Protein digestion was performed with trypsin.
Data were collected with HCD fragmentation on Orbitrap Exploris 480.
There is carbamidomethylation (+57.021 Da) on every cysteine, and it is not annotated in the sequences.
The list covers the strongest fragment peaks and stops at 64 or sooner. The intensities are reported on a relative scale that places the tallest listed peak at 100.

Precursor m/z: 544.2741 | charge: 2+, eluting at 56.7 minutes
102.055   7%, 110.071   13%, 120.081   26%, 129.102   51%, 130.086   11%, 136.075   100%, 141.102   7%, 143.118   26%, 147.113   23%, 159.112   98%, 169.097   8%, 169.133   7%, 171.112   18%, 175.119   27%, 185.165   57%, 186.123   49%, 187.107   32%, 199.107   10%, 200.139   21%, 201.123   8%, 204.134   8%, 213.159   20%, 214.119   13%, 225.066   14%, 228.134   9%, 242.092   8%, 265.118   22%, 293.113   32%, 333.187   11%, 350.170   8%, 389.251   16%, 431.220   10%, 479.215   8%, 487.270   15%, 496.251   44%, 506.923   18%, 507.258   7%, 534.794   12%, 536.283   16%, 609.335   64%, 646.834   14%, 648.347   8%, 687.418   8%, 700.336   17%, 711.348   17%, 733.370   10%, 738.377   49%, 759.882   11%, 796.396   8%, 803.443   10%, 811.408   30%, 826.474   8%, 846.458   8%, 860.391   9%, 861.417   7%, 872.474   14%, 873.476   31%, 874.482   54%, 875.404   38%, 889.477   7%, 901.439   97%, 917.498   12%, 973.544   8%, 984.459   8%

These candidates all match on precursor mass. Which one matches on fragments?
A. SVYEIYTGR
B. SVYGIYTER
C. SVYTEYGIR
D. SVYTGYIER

A

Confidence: very strong
Peak assignments: 102.055 Imm-E, 136.075 Imm-Y, 159.112 a2, 169.097 b2-H2O, 175.119 y1, 187.107 b2, 333.187 y3, 350.170 b3, 479.215 b4, 496.251 y4, 609.335 y5, 738.377 y6, 901.439 y7